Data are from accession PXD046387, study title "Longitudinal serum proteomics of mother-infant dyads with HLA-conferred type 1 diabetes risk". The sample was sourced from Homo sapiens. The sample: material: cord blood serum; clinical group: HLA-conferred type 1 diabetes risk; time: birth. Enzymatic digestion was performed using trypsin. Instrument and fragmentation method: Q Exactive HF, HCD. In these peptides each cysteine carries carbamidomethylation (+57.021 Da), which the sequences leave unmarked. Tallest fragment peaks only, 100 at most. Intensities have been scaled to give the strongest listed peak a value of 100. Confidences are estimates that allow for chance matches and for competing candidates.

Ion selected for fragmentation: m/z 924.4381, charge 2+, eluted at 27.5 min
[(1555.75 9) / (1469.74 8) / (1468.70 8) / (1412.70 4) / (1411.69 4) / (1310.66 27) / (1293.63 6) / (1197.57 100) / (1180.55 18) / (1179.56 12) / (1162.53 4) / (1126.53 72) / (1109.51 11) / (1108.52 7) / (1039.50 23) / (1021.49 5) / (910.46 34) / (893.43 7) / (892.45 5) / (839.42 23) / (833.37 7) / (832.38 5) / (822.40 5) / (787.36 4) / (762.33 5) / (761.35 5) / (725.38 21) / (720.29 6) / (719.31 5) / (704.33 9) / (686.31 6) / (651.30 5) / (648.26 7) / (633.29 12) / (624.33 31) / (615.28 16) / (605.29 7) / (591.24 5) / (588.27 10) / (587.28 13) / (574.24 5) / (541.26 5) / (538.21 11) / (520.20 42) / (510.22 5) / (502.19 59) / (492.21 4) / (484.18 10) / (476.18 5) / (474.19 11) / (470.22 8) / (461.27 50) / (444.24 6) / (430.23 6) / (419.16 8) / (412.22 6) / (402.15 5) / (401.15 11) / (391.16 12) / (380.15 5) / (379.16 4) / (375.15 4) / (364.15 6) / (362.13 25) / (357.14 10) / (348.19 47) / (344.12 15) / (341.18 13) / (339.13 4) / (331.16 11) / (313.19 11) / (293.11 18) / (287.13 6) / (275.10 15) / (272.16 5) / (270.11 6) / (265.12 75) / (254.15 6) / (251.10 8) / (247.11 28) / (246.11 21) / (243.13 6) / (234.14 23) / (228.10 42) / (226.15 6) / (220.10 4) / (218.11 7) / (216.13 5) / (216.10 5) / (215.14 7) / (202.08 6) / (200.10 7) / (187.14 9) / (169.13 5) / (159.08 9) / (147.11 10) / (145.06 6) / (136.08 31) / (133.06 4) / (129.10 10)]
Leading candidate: EYSGTIASEANTYLNSK
Confidence in the match: 0.99
Modifications: none
Formula: C79H122N20O31
Error: +1.7 ppm
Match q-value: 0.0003
Taxon: Homo sapiens
Precursor neutral mass: 1846.862 Da
Order not shown by the fragments: E1-Y2, G4-T5
Assignments:
y11	1197.57
a2	265.12
y10	1126.53
y4	461.27
y3	348.19
b5-18	520.20
int. SGT-18	228.10
y8	910.46
y5	624.33
imm. Y	136.08
y12	1310.66
b3-18	362.13
y2	234.14
y7	839.42
y9	1039.50
y6	725.38
int. SGT	246.11
y11-17	1180.55
b2	293.11
b2-18	275.10
y11-18	1179.56
b6-18	633.29
y3-17	331.16
y10-17	1109.51
b5	538.21
y1	147.11
y1-18	129.10
y15	1555.75
int. GT	159.08
b7-18	704.33
int. TI-28	187.14
b4-18	419.16
int. YS	251.10
y8-17	893.43
int. TI	215.14
y10-18	1108.52
int. SG	145.06
int. GTI-18	254.15
y12-17	1293.63
int. ANT	287.13
y4-17	444.24
int. NS	202.08
b6	651.30
y2-18	216.13
b3	380.15
a5	510.22
y7-17	822.40
y9-18	1021.49
int. NT	216.10
int. GTI	272.16
y8-18	892.45
int. NTY	379.16